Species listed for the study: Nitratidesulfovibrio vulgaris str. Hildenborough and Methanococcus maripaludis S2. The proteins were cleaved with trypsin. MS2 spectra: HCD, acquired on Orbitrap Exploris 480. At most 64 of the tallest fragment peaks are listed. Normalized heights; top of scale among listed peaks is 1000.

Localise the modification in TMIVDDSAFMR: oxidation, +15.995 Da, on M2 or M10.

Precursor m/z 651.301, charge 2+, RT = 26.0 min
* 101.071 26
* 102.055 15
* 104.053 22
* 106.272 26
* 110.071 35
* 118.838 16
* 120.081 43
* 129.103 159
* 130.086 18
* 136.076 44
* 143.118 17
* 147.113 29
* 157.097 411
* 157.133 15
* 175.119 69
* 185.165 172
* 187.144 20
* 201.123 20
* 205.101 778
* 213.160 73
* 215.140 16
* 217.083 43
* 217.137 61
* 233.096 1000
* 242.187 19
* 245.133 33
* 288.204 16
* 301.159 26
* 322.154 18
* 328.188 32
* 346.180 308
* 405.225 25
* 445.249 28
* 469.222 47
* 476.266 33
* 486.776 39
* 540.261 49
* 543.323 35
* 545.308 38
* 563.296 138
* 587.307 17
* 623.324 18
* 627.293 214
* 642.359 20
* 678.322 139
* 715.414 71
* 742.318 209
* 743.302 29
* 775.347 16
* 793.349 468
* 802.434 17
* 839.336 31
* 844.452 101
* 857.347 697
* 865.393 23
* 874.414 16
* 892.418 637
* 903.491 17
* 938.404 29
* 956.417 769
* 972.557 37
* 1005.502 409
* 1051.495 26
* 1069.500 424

Result: site M10, TMIVDDSAFM(+15.99)R. With the modification on M10 there is a fit to b2 at 233.096, y7 at 857.347 and y8 at 956.417; with it on M2 there is not.

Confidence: very strong
Fragment matches: 175.119 -> y1, 322.154 -> y2, 469.222 -> y3, 540.261 -> y4, 627.293 -> y5, 742.318 -> y6, 857.347 -> y7, 956.417 -> y8, 1069.500 -> y9, 233.096 -> b2, 346.180 -> b3, 445.249 -> b4, 405.225 -> y3-CH4SO, 476.266 -> y4-CH4SO, 563.296 -> y5-CH4SO, 678.322 -> y6-CH4SO, 793.349 -> y7-CH4SO, 839.336 -> y7-H2O, 892.418 -> y8-CH4SO, 938.404 -> y8-H2O, 1005.502 -> y9-CH4SO, 1051.495 -> y9-H2O, 205.101 -> a2, 185.165 -> IV-CO internal, 213.160 -> IV internal, 217.137 -> MI-CO internal, 245.133 -> MI internal, 328.188 -> IVD internal, 104.053 -> imm(M), 120.081 -> imm(F)